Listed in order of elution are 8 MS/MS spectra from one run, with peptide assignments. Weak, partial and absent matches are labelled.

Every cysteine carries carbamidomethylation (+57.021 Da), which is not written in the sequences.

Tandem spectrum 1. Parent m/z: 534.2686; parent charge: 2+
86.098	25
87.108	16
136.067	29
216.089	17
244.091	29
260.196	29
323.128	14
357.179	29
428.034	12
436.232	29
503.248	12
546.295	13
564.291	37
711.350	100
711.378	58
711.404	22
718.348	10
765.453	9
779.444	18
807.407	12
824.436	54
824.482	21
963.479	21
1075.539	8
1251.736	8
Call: NELFQFNR, almost certain
Monoisotopic mass: 1066.5196 Da
Explained intensity: 50%
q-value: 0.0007
Neutral mass: 1066.523 Da
Order not shown by the fragments: N1-E2, F6-R8
Peak labels: 711.350: y5; 824.436: y6; 564.291: y4; 244.091: b2; 357.179: b3; 436.232: y3; 86.098: L/I immonium; 807.407: y6-NH3

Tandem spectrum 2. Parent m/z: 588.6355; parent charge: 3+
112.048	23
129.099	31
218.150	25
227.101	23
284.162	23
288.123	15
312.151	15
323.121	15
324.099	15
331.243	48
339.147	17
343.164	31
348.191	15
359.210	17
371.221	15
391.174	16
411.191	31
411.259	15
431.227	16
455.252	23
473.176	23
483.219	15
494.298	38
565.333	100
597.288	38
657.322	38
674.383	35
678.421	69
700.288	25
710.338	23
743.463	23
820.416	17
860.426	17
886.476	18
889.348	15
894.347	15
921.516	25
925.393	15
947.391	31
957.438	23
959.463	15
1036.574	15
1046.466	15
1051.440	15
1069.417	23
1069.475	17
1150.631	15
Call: ASVENLNDNEIAYIAK, highly likely
Monoisotopic mass: 1762.8737 Da
Explained intensity: 35%
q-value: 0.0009
Neutral mass: 1762.885 Da
Order not shown by the fragments: A1-D8, Y13-I14, A15-K16
Peak labels: 565.333: y5; 678.421: y6; 494.298: y4; 597.288: b6-NH3; 343.164: int(VEN); 218.150: y2; 921.516: y8; 710.338: b7-H2O; 957.438: b9; 348.191: int(IAY); 483.219: b5-H2O

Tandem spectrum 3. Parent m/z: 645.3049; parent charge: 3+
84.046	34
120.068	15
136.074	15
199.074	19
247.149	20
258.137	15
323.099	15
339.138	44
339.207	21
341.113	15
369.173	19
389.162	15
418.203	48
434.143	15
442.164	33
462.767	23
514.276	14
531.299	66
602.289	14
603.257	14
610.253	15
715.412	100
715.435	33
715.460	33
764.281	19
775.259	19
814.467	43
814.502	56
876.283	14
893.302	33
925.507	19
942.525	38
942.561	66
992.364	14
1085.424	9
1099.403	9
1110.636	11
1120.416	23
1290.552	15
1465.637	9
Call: ENDTGSCEVQVALLNER, highly likely
Monoisotopic mass: 1932.8847 Da
Explained intensity: 47%
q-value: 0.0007
From protein: Small ribosomal subunit protein uS15 (rpsO, P56022)
Species: Helicobacter pylori
Neutral mass: 1932.893 Da
Order not shown by the fragments: N2-E8, N15-R17
Peak labels: 715.412: y6; 531.299: y4; 418.203: y3; 814.467: y7; 942.525: y8; 442.164: b4-H2O; 893.302: b8; 462.767: y8-H2O^2; 1120.416: b10; 925.507: y8-NH3; 341.113: b3-H2O; 1290.552: b12; 602.289: y16^3; 876.283: b8-NH3; 992.364: b9

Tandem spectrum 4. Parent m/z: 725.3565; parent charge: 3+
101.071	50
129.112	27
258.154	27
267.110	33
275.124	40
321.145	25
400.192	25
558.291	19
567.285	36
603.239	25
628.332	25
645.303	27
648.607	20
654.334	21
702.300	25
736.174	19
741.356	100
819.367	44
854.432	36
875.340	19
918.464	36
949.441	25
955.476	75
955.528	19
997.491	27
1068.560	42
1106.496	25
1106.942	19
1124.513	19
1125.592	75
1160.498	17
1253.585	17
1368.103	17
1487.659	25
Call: AAQEYGAQVMGITISSEQYK, highly likely
Monoisotopic mass: 2173.0361 Da
Explained intensity: 49%
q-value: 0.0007
Neutral mass: 2173.048 Da
Order not shown by the fragments: A1-E4, Y5-Q8, V9-M10, E17-K20
Peak labels: 741.356: y6; 955.476: y8; 1125.592: y10; 101.071: Q immonium; 819.367: b8; 1068.560: y9; 567.285: y4; 854.432: y7; 603.239: b6-NH3; 400.192: b4; 1106.496: b11

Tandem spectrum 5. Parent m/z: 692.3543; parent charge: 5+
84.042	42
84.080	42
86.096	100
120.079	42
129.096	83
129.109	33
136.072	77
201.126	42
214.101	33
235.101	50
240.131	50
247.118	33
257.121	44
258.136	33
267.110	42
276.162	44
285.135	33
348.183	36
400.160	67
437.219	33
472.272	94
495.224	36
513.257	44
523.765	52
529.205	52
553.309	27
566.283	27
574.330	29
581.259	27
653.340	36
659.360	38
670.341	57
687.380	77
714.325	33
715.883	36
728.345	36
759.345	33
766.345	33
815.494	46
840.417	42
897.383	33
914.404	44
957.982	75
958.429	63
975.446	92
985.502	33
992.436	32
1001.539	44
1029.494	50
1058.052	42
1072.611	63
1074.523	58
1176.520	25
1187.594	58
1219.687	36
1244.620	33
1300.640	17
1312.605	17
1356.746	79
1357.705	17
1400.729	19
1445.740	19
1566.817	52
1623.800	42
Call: DFHEKGFNVIGVSIDSEQVHFAWKNTPVEK, highly likely
Monoisotopic mass: 3456.7103 Da
Explained intensity: 38%
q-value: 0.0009
From protein: Alkyl hydroperoxide reductase C (ahpC, P56876)
Species: Helicobacter pylori
Neutral mass: 3456.735 Da
Order not shown by the fragments: D1-H3, K5-G6, F7-N8, S13-I14, D15-A22, W23-K24, N25-T26, P27-V28, E29-K30
Peak labels: 86.096: L/I immonium; 472.272: y4; 975.446: b8; 687.380: y6; 957.982: y16^2; 400.160: b3; 958.429: b8-NH3; 1074.523: b9; 1187.594: b10; 670.341: y6-NH3; 529.205: b4; 1566.817: y13-NH3; 276.162: y2; 1001.539: y8; 120.079: F immonium; 1058.052: y18^2; 714.325: b6; 1244.620: b11

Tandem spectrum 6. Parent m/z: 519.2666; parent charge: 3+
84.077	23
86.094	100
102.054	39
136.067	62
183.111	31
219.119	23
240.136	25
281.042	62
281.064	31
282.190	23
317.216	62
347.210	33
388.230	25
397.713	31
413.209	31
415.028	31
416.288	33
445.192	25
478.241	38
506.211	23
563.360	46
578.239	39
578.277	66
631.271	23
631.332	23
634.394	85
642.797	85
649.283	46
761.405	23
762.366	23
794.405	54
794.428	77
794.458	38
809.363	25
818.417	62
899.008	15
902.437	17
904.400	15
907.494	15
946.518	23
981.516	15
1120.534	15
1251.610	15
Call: EVYAGEICAFVGLK, highly likely
Monoisotopic mass: 1554.7752 Da
Explained intensity: 37%
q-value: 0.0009
From protein: Elongation factor G (fusA, P56002)
Species: Helicobacter pylori
Neutral mass: 1554.778 Da
Order not shown by the fragments: E1-E6, G12-K14
Peak labels: 86.094: L/I immonium; 634.394: y6; 794.428: y7; 317.216: y3; 563.360: y5; 649.283: b6; 102.054: a1; 416.288: y4; 397.713: y7^2; 631.271: b6-H2O; 762.366: b7; 904.400: b8-H2O; 907.494: y8

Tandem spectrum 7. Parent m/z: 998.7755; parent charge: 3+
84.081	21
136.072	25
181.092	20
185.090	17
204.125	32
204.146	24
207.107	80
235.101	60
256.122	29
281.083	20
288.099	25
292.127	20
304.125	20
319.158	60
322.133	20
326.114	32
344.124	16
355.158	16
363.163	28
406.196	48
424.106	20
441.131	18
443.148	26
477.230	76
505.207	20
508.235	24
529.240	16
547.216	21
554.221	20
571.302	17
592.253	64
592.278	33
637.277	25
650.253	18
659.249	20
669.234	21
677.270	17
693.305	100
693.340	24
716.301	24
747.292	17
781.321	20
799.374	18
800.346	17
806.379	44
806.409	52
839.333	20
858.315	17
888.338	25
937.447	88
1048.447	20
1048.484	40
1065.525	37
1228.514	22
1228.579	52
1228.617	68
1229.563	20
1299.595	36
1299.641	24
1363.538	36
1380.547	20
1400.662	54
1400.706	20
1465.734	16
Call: SFSSSGNNGGNGNGNINTAYQM(ox)LTDASDGK, about even
Neutral mass: 2993.305 Da
Peak labels: 693.305: y7; 477.230: y5; 592.253: y6; 319.158: y3; 406.196: y4; 806.379: y8; 84.081: K-NH3 immonium; 781.321: b8; 304.125: b3-H2O; 650.253: b7-NH3

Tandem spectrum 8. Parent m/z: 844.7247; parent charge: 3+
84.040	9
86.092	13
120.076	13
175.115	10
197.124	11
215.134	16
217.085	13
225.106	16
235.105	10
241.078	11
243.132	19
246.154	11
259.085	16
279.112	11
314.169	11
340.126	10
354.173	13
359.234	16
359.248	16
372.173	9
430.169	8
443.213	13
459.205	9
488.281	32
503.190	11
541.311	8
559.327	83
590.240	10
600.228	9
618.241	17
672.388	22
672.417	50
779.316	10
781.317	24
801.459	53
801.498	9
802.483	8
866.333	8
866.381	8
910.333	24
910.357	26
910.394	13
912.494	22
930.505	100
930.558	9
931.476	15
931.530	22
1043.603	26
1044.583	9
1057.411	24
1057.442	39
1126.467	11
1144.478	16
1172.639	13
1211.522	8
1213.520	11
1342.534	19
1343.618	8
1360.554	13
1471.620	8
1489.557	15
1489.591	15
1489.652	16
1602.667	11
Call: MFDSHYEFSSEELEEIAEIAR, almost certain
Monoisotopic mass: 2531.1162 Da
Explained intensity: 50%
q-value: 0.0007
Neutral mass: 2531.152 Da
Order not shown by the fragments: M1-F2, D3-H5, Y6-E7, S9-E12, A20-R21
Peak labels: 930.505: y8; 559.327: y5; 801.459: y7; 672.417: y6; 488.281: y4; 1057.411: b8; 910.333: b7; 912.494: y8-H2O; 243.132: int(EL); 618.241: b5; 359.234: y3; 1489.557: b12; 443.213: int(EEIA); 503.190: int(DSHY); 279.112: b2; 314.169: int(EIA); 246.154: y2; 1602.667: b13; 590.240: a5; 340.126: int(DSH); 600.228: b5-H2O; 866.333: b14^2; 541.311: y5-H2O

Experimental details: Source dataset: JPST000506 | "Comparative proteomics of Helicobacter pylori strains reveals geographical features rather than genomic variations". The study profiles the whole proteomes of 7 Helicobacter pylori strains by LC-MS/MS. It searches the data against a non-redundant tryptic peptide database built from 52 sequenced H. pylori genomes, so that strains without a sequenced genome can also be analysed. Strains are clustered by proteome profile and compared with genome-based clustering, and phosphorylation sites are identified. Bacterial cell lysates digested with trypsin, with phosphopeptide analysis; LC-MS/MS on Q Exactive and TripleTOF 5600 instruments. Conditions of this sample: organism: Helicobacter pylori. The sample was digested using trypsin.